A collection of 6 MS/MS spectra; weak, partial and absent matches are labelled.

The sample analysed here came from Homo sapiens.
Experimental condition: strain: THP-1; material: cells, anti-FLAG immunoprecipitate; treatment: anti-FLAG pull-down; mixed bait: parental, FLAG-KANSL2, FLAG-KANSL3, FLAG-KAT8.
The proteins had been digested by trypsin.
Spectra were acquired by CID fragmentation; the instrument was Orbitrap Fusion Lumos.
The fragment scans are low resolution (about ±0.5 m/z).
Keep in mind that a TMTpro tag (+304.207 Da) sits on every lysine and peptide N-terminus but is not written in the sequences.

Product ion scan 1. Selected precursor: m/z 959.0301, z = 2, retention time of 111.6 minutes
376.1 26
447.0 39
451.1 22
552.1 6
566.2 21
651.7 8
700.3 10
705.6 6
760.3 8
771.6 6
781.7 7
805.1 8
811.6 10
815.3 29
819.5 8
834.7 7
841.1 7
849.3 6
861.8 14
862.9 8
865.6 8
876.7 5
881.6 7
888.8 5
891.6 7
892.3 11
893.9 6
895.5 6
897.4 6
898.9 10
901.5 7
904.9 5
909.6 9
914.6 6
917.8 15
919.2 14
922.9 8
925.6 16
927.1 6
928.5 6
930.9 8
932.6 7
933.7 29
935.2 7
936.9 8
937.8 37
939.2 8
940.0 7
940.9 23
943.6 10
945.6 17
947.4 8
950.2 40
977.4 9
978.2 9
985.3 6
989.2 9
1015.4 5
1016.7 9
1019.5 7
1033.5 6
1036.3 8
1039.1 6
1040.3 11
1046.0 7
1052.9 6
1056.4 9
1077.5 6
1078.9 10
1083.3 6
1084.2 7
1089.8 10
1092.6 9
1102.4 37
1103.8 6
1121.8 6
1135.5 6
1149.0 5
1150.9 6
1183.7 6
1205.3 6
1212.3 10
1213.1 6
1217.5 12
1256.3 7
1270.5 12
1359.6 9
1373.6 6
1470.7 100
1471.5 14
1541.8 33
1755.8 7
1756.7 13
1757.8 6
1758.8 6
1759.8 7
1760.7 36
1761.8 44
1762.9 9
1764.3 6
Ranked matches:
  AAPGVDLTQLLNNMR (very strong, 99%)
Molecular formula: C76[13C]7H142N22[15N]2O25S | Bonds covered: 8 of 14 | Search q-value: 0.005 | Species: Homo sapiens
Peak labels: 760.3 (y6); 989.2 (y8); 1102.4 (y9); 1217.5 (y10); 1373.6 (y12); 1470.7 (y13); 1541.8 (y14); 376.1 (b1); 447.0 (b2); 700.3 (b5); 815.3 (b6); 928.5 (b7); 1270.5 (b10); 950.2 (prec-H2O++); 1471.5 (y13 isotope)

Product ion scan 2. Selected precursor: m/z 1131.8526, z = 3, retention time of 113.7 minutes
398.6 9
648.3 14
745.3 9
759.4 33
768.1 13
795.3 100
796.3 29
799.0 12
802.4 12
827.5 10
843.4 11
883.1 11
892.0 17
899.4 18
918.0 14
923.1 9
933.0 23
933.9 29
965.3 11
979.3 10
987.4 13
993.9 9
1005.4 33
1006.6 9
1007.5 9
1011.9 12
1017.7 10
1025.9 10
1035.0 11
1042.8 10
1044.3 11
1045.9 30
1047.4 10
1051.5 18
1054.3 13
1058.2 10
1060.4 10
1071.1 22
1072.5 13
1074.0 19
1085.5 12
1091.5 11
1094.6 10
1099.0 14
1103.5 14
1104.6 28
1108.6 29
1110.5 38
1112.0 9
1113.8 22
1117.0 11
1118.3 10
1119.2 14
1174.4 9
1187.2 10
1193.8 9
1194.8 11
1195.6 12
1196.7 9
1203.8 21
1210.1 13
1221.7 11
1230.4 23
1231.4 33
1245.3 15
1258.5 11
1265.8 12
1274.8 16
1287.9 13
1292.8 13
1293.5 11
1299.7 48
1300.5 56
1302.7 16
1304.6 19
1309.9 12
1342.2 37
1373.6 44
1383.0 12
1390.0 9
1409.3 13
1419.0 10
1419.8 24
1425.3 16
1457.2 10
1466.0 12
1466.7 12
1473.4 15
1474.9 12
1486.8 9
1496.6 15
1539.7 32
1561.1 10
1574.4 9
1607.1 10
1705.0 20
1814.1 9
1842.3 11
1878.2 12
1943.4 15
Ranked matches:
  VDEFPLC[Trioxidation]GHM[Oxidation]VSDEYEQLSSEALEAAR (moderate, 70%)
Peak labels: 759.4 (y7); 1466.7 (y13); 899.4 (y16++); 1194.8 (y21++); 1300.5 (y23++); 1373.6 (y24++); 648.3 (b3); 795.3 (b4); 1005.4 (b6); 1045.9 (b15++); 1110.5 (b16++); 1231.4 (b18++); 1274.8 (b19++); 1474.9 (b23++); 987.4 (b6-H2O); 1174.4 (y11 or b17++); 796.3 (b4 isotope); 1006.6 (b6 isotope)

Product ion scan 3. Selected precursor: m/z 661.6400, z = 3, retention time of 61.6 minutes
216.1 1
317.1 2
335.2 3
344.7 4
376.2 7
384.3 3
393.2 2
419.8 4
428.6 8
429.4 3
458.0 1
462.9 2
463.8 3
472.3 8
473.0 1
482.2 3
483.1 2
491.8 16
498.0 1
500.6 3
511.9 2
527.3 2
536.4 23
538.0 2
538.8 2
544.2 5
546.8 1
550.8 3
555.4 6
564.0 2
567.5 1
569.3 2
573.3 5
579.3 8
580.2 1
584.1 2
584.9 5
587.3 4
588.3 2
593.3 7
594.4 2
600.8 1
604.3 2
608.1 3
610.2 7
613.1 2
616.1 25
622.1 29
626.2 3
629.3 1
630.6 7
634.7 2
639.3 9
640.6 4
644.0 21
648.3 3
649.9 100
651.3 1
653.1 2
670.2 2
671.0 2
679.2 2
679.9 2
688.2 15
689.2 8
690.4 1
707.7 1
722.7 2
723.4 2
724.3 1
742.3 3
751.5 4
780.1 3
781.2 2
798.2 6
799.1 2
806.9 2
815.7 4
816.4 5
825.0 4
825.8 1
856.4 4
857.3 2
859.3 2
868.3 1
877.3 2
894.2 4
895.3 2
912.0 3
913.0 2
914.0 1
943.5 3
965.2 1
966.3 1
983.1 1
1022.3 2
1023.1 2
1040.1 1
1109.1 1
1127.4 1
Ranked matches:
  APNTPASGANGDGSM[Oxidation]SQT (strong, 90%)
Molecular formula: C72[13C]7H128N22[15N]2O33S | Bonds covered: 11 of 17 | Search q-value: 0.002 | Species: Achromobacter lyticus
Peak labels: 335.2 (y3); 482.2 (y4); 626.2 (y6); 798.2 (y8); 376.2 (b1); 587.3 (b3); 688.2 (b4); 856.4 (b6); 943.5 (b7); 536.4 (b9++); 622.1 (b11++); 317.1 (y3-H2O); 608.1 (y6-H2O); 639.3 (y14-H2O++); 588.3 (b3 isotope); 689.2 (b4 isotope); 799.1 (y8 isotope); 857.3 (b6 isotope)

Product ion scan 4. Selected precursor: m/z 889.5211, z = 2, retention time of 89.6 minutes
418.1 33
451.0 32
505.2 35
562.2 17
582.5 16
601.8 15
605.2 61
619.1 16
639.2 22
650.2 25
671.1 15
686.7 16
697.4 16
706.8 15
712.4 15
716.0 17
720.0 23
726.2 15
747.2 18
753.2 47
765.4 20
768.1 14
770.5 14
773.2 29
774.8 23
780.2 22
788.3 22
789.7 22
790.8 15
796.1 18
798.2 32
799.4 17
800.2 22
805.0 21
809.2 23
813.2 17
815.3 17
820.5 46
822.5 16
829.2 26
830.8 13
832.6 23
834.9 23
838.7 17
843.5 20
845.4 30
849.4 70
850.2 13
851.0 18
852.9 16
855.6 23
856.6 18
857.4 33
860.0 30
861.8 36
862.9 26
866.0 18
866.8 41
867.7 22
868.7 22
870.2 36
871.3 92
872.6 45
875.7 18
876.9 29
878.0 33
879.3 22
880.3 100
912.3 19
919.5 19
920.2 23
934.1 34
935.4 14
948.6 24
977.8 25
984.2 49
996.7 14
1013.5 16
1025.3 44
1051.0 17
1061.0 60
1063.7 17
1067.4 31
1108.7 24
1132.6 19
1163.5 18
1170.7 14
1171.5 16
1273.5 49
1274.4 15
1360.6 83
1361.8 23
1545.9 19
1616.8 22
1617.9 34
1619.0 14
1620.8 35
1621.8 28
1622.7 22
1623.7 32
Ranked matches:
  ISPYFINTSK (very strong, 99%)
Molecular formula: C71[13C]14H134N14[15N]4O22 | Bonds covered: 7 of 9 | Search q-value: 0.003 | Species: Homo sapiens
Peak labels: 451.0 (y1); 639.2 (y3); 753.2 (y4); 1013.5 (y6); 1273.5 (y8); 1360.6 (y9); 418.1 (b1); 505.2 (b2); 765.4 (b4); 912.3 (b5); 1025.3 (b6); 747.2 (b4-H2O); 880.3 (prec-H2O++); 1274.4 (y8 isotope); 1361.8 (y9 isotope)

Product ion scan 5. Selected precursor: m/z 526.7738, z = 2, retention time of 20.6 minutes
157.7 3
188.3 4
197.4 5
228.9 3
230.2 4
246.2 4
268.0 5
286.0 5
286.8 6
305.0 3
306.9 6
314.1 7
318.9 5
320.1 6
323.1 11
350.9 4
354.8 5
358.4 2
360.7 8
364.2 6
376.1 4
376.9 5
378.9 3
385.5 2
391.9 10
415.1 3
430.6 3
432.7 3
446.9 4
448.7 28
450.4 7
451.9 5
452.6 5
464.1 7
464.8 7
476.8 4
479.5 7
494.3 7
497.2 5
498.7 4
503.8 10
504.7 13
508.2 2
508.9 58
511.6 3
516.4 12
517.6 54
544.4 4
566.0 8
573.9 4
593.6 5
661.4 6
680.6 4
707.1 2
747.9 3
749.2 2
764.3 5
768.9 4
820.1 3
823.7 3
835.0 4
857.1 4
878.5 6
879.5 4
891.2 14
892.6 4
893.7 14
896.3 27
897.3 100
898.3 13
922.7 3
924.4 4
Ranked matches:
  SSGGGGGGGR (moderate, 70%)
Peak labels: 661.4 (y9); 479.5 (b2); 764.3 (b7); 878.5 (b9); 508.2 (a3); 879.5 (b9 isotope)

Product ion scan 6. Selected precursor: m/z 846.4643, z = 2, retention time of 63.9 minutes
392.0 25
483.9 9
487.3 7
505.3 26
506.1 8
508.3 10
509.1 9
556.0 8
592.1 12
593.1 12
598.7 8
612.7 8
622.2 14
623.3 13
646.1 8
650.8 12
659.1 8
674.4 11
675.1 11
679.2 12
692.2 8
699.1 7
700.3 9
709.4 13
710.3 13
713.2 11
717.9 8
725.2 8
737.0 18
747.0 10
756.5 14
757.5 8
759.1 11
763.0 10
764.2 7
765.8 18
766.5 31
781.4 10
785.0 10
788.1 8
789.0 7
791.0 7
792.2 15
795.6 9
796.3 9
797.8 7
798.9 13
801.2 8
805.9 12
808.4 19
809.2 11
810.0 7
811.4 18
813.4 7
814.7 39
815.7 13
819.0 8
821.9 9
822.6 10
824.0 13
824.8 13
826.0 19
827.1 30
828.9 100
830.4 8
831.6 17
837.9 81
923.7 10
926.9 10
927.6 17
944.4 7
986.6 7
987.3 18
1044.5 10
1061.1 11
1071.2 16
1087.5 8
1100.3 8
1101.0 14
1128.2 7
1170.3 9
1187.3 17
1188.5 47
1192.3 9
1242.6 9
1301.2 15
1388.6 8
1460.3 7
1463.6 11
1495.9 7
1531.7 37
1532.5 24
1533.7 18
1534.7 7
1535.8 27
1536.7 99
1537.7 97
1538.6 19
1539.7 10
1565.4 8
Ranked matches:
  SISGGGYGSGGGK (strong, 85%)
Molecular formula: C60[13C]14H120N16[15N]4O24 | Bonds covered: 7 of 12 | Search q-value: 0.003 | Species: Homo sapiens
Peak labels: 508.3 (y2); 622.2 (y4); 709.4 (y5); 766.5 (y6); 1100.3 (y10); 1187.3 (y11); 650.8 (y12++); 392.0 (b1); 505.3 (b2); 592.1 (b3); 692.2 (y5-NH3); 487.3 (b2-H2O); 506.1 (b2 isotope)